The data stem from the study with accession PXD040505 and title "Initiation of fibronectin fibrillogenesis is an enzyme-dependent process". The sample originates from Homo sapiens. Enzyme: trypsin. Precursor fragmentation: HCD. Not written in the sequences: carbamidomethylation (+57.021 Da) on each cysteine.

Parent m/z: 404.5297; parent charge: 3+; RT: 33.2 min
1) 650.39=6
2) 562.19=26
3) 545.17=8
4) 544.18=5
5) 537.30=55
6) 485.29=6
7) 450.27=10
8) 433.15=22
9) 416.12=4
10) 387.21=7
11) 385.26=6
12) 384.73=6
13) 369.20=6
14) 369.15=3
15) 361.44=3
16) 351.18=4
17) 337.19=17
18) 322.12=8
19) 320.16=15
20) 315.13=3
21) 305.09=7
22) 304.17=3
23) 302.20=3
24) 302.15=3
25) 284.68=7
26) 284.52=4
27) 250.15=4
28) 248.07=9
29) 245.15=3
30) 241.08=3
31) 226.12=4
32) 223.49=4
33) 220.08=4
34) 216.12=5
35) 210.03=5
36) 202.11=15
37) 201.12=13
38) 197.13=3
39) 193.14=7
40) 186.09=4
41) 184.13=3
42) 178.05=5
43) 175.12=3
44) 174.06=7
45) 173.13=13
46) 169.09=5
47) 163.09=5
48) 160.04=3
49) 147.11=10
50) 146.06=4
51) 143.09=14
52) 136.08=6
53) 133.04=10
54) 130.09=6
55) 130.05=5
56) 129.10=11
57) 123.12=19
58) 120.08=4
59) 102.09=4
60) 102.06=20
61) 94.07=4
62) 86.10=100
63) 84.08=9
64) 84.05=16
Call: CSGQELSLW[+3.9949]K (confidence 90%)
PTMs: oxidation to kynurenine on W9 | Molecular formula: C51H82N14O18S | Calculated mass: 1210.5652 Da | Backbone bonds with an ion: 8 of 9 | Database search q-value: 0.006 | Measured neutral mass: 1210.567 Da | Order taken from the database: C1-S2
Fragment annotation: Imm-E-H2O (84.05), Imm-K-NH3 (84.08), Imm-L/I (86.10), Imm-E (102.06), y1-H2O (129.10), y1-NH3 (130.09), a1 (133.04), y1 (147.11), LS-CO internal (173.13), GQ internal (186.09), LS internal (201.12), a2 (220.08), b2 (248.07), LW[+3.9949] internal (304.17), b3 (305.09), GQE internal (315.13), y2-NH3 (320.16), y2 (337.19), b4-NH3 (416.12), b4 (433.15), y3 (450.27), y4 (537.30), b5-H2O (544.18), b5-NH3 (545.17), b5 (562.19), y5 (650.39)